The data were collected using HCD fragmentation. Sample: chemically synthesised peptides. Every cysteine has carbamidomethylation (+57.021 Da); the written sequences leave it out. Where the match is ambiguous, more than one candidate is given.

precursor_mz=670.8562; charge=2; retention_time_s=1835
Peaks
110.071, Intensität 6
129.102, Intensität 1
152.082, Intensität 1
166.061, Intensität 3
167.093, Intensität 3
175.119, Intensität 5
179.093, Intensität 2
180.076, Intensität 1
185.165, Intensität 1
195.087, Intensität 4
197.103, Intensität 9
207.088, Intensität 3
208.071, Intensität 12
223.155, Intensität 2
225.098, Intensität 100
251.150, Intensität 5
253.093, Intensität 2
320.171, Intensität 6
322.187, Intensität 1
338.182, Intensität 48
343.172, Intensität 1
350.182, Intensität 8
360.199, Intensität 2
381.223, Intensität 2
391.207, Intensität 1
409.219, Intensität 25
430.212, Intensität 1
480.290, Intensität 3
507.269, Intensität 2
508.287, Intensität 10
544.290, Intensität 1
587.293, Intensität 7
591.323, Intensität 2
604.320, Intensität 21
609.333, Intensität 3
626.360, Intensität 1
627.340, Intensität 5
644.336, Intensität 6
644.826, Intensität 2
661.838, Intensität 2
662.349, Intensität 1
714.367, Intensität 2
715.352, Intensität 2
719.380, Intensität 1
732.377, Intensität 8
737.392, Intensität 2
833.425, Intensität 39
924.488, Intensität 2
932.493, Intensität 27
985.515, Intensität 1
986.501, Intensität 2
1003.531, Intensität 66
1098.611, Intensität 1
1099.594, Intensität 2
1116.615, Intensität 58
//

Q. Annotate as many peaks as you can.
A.
ion	m/z
b2	225.10
y9	1003.53
y10	1116.62
b3	338.18
y7	833.43
y8	932.49
b4	409.22
y5	604.32
b5	508.29
a2	197.10
y6	732.38
y5-NH3	587.29
b3-H2O	320.17
immonium H	110.07
y11^2	627.34
y1	175.12
int. HL	251.15
a5	480.29
b2-H2O	207.09
b6	609.33
b6-H2O	591.32
b7	737.39
y6-NH3	715.35
y3	360.20
int. HL-CO	223.16
a4	381.22
y9-NH3	986.50
y10-NH3	1099.59
y4	507.27
int. HLA	322.19
precursor-NH3^2	662.35
y9-H2O	985.52
b4-H2O	391.21
b7-H2O	719.38
y10-H2O	1098.61
y3-NH3	343.17

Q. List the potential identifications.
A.
1. SHLAVTQPFGQR, high

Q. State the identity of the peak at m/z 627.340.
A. m/z: 627.340 | Ion: y11^2 | Description: the last 11 residues (HLAVTQPFGQR), charge 2+

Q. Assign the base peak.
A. The peak at m/z 225.098 comes from b2, that is, the first 2 residues (SH), charge 1+.

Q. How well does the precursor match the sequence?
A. Calculated m/z: 670.8571; error: -1.4 ppm.